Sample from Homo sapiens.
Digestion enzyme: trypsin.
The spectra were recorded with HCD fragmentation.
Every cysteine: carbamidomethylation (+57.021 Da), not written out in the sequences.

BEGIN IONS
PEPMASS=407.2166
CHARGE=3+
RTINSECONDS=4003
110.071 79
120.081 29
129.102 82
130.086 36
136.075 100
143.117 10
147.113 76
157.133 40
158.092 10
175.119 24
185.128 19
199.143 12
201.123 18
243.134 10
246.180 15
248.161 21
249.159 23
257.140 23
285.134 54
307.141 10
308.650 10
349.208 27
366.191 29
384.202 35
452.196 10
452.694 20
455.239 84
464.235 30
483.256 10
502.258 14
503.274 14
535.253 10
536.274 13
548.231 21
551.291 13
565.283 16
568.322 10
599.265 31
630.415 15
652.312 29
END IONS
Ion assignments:
- y1, 147.113
- y2, 248.161
- y3, 349.208
- y4, 464.235
- y5, 565.283
- y6, 652.312
- b2, 285.134
- b3, 384.202
- b4, 455.239
- b5, 568.322
- y1-H2O, 129.102
- y1-NH3, 130.086
- b3-H2O, 366.191
- a2, 257.140
- internal-AL-CO, 157.133
- internal-AL, 185.128
- internal-LS, 201.123
- imm H, 110.071
- imm F, 120.081
Ranked matches:
  HFVALSTN(deam)TTK: very strong
Mods: deamidation on N8
Chemical formula: C54H86N14O18
Calculated mass: 1218.6245 Da
Precursor error: +2.9 ppm
Matched intensity: 65%
Protein match: Glucose-6-phosphate isomerase (GPI, P06744)
Residues: 242-252
Protein's organism: Homo sapiens
Measured neutral mass: 1218.628 Da
Order not shown by the fragments: H1-F2